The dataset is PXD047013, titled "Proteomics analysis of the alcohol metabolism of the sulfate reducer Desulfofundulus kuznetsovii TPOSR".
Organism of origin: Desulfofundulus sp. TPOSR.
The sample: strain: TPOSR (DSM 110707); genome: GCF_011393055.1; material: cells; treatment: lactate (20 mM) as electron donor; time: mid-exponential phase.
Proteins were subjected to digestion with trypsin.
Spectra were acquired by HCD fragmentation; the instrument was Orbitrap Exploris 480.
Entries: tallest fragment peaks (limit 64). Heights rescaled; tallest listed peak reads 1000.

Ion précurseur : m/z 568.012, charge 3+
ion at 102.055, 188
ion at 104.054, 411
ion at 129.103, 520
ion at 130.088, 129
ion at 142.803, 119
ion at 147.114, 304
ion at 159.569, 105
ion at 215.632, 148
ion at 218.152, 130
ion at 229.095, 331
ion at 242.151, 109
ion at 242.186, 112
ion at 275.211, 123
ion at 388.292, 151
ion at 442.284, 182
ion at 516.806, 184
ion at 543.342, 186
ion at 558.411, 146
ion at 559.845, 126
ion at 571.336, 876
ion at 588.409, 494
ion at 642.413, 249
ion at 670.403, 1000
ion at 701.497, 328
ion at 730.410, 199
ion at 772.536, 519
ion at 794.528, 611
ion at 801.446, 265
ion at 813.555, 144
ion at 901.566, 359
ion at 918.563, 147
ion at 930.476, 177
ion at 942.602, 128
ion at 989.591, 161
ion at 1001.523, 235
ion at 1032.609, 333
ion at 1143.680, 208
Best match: GRFPLVMEAISLLKK
Confidence: high
Matched intensity: 72% | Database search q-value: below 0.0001 | Precursor neutral mass: 1701.014 Da
Assigned peaks:
ion at 102.055, 188 imm E
ion at 104.054, 411 imm M
ion at 129.103, 520 y1-H2O
ion at 130.088, 129 y1-NH3
ion at 142.803, 119 none
ion at 147.114, 304 y1
ion at 159.569, 105 none
ion at 215.632, 148 none
ion at 218.152, 130 none
ion at 229.095, 331 none
ion at 242.151, 109 none
ion at 242.186, 112 int LK
ion at 275.211, 123 y2
ion at 388.292, 151 y3
ion at 442.284, 182 y8-H2O²⁺
ion at 516.806, 184 y9²⁺
ion at 543.342, 186 a5
ion at 558.411, 146 none
ion at 559.845, 126 none
ion at 571.336, 876 b5
ion at 588.409, 494 y5
ion at 642.413, 249 a6
ion at 670.403, 1000 b6
ion at 701.497, 328 y6
ion at 730.410, 199 none
ion at 772.536, 519 y7
ion at 794.528, 611 none
ion at 801.446, 265 b7
ion at 813.555, 144 none
ion at 901.566, 359 y8
ion at 918.563, 147 none
ion at 930.476, 177 b8
ion at 942.602, 128 none
ion at 989.591, 161 none
ion at 1001.523, 235 b9
ion at 1032.609, 333 y9
ion at 1143.680, 208 none